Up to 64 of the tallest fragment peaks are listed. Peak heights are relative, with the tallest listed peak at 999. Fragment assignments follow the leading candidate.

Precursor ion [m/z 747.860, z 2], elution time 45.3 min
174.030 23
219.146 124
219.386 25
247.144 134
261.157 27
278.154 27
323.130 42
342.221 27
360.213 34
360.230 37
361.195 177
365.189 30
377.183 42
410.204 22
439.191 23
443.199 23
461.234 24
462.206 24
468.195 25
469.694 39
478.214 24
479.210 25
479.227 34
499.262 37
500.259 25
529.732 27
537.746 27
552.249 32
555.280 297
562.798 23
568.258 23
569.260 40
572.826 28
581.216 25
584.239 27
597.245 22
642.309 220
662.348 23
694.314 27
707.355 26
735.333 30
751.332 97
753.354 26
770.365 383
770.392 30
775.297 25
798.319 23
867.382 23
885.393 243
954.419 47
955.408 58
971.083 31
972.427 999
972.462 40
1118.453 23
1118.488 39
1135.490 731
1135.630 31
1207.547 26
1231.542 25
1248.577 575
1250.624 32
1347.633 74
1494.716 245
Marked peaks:
361.195,y2
555.280,y4
642.309,y5
770.365,y6
885.393,y7
443.199,y7++
972.427,y8
1135.490,y9
568.258,y9++
1248.577,y10
1347.633,y11
247.144,b2
360.230,b3
753.354,y6-NH3
867.382,y7-H2O
954.419,y8-H2O
955.408,y8-NH3
478.214,y8-NH3++
1118.453,y9-NH3
1231.542,y10-NH3
342.221,b3-H2O
219.146,a2
1494.716,p
479.210,internal LYSD
Top candidate: FVLYSDQSGHWR
Confidence in the match: 0.99
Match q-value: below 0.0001
Protein: Chromosome 12 open reading frame 10 (LOC109113579, A0A8C2BLQ3)
Order taken from the database: G9-H10, W11-R12

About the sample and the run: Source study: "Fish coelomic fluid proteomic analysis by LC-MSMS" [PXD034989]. Enzymatic digestion was performed using trypsin. Data were collected on timsTOF Pro.